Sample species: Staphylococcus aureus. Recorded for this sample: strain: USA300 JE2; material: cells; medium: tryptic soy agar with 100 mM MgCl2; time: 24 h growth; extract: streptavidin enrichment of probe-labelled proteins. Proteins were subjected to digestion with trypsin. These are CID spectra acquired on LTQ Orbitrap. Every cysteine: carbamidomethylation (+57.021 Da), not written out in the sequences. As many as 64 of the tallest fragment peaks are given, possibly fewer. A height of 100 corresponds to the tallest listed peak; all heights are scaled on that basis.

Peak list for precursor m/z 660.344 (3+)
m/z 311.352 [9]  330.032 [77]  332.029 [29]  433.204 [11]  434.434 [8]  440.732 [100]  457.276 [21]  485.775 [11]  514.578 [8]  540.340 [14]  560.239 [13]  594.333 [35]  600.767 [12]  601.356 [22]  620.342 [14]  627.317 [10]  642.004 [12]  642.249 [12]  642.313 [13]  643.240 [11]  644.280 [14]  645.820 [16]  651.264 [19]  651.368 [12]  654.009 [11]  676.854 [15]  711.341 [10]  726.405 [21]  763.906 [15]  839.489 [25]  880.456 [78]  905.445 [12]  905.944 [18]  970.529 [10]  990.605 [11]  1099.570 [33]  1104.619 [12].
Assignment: LVDIVADIMEPYYPNVK
P(correct): 90%
Mods: none
Intensity explained: 43%
Bonds covered: 7 of 16
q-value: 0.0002
Organism: Staphylococcus aureus
Order taken from the database: L1-V5, A6-D7, P11-Y12, P14-K17
Peak annotations: 440.732 = y7++ | 457.276 = y4 | 540.340 = b5 | 620.342 = y5 | 627.317 = y10++ | 711.341 = y12-H2O++ | 726.405 = b7 | 839.489 = b8 | 880.456 = y7 | 970.529 = b9 | 1099.570 = b10